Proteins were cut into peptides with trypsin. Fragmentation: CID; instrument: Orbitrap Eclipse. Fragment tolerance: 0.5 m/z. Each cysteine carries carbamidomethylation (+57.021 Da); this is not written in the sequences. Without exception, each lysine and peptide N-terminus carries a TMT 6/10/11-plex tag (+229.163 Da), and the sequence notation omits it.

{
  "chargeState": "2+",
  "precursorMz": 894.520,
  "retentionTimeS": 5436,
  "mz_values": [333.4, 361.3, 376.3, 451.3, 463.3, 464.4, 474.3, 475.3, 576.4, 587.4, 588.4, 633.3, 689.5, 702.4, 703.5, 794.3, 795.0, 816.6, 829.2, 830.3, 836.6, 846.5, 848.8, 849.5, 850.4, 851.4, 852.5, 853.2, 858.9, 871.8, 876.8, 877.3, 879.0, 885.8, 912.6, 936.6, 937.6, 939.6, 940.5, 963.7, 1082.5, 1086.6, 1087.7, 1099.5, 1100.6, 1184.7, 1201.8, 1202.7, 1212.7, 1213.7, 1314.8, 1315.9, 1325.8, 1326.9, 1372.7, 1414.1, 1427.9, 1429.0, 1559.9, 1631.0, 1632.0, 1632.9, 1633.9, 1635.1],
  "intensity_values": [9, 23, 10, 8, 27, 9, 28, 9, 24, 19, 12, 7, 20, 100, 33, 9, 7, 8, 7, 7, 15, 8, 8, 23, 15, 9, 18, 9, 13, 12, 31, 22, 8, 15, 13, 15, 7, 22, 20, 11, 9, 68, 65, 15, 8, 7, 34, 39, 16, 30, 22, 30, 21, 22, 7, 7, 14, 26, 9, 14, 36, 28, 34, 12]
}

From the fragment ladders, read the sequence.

A precursor at m/z 894.520 with charge 2+ means a neutral mass of 1787.025 Da.

y ladder as read from the C-terminus, with water plus a proton (19.018) as the base:
y1 376.3: +357.3 = K(+229.16)
y2 463.3: +87.0 = S
y3 576.4: +113.1 = L/I
y4 689.5: +113.1 = L/I
y5 852.5: +163.0 = Y
y6 939.6: +87.1 = S
y7 1086.6: +147.0 = F
y8 1201.8: +115.2 = D
y9 1314.8: +113.0 = L/I
y10 1427.9: +113.1 = L/I
Interval from the last y ion to the full peptide (MH+): 360.1 = M with the terminal +229.16

b ladder from the N-terminus, baseline proton = 1.007:
b1 361.3: +360.3 = M with the terminal +229.16
b2 474.3: +113.0 = L/I
b3 587.4: +113.1 = L/I
b4 702.4: +115.0 = D
b5 849.5: +147.1 = F
b6 936.6: +87.1 = S
b7 1099.5: +162.9 = Y
b8 1212.7: +113.2 = L/I
b9 1325.8: +113.1 = L/I
Whole peptide (MH+, less water) minus the last b ion: 444.2 = perhaps K(+229.16) + S (order unknown)

matched_peptide = MLIDFSYLLSK; calculated_mass = 1787.031 Da. Telling L from I takes more than these masses.

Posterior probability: 99%
Matched peaks: a1 333.4, b1 361.3, y1 376.3, y2 463.3, y2 13C 464.4, b2 474.3, b2 13C 475.3, y3 576.4, b3 587.4, y4 689.5, b4 702.4, b4 13C 703.5, b5 849.5, b5 13C 850.4, y5 852.5, parent-H2O++ 885.8, b6 936.6, b6 13C 937.6, y6 939.6, y7 1086.6, b7 1099.5, b7 13C 1100.6, y8 1201.8, b8 1212.7, y9 1314.8, b9 1325.8, y10 1427.9